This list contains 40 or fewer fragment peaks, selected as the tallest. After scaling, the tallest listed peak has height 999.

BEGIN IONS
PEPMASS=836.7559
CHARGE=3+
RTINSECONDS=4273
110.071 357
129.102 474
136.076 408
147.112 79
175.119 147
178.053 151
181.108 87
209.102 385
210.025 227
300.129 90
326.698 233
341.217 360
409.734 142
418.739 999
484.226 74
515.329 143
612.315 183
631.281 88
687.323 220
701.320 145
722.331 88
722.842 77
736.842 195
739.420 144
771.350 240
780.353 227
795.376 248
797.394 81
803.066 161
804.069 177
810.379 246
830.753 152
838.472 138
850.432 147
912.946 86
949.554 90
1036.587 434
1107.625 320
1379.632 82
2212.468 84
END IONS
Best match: KSVDEYKDC(+57.02)YLASIPSHAVVAR
Confidence in the match: 90%
PTMs: carbamidomethylation on C9
Molecular formula: C110H174N30O35S
Calculated monoisotopic mass: 2507.2479 Da
Cleavages seen: 10 of 21
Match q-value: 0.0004
Observed mass: 2507.246 Da
Order not fixed by the main ion series: K1-Y6, D8-L11, A18-A21
Marked peaks: imm H = 110.071, imm Y = 136.076, y1 = 175.119, internal-HA-CO = 181.108, internal-HA = 209.102, y6++ = 326.698, internal-AVVA = 341.217, y8-H2O++ = 409.734, y8++ = 418.739, y5 = 515.329, b11++ = 701.320, b6 = 722.331, b12++ = 736.842, y7 = 739.420, b13-H2O++ = 771.350, b13++ = 780.353, precursor-H2O+++ = 830.753, b7 = 850.432, y9 = 949.554, y10 = 1036.587, y11 = 1107.625

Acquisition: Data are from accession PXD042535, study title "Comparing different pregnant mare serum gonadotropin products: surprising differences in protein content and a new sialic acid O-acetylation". In terms of species, the sample is from Equus caballus. Proteins were subjected to digestion with trypsin. What were the spectra measured on? Q Exactive.